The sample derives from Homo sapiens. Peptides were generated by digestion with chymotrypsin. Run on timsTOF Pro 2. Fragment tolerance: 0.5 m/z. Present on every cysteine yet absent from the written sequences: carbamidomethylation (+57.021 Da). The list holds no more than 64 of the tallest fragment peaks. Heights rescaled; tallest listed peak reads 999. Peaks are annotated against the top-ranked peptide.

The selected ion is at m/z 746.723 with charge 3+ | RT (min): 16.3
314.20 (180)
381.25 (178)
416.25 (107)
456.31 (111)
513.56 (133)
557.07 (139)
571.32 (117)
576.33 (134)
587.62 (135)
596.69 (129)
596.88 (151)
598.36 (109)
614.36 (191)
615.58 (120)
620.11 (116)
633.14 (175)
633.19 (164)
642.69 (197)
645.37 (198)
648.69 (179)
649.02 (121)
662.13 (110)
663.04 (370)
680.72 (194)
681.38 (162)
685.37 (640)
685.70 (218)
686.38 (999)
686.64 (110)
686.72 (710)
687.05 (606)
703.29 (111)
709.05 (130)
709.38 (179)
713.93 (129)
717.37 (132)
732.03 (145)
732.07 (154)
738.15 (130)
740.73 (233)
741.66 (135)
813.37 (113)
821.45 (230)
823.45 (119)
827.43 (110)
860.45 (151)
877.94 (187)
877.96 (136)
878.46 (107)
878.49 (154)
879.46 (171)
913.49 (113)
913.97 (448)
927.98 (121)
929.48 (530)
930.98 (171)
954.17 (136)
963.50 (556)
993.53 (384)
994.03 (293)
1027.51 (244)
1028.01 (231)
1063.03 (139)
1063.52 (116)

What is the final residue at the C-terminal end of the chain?
Y, that is, tyrosine.

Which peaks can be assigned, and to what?
- 381.25: y3 +KAY
- 813.37: y7
- 557.07: y10²⁺ +TVV
- 827.43: y15²⁺
- 877.94: y16²⁺ +T
- 913.49: y17²⁺ +A
- 963.50: y18²⁺ +V
- 1027.51: y19²⁺ +E
- 685.37: y19³⁺
- 1063.03: y20²⁺ +A
- 314.20: b3 +LAE
- 821.45: b16²⁺
- 929.48: b18²⁺ +SE
- 993.53: b19²⁺ +K
- 663.04: b19³⁺
- 686.38: b20³⁺ +A
- 614.36: b12²⁺ or a7

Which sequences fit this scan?
LAEVATGEKRATVVESSEKAY (confidence 99%)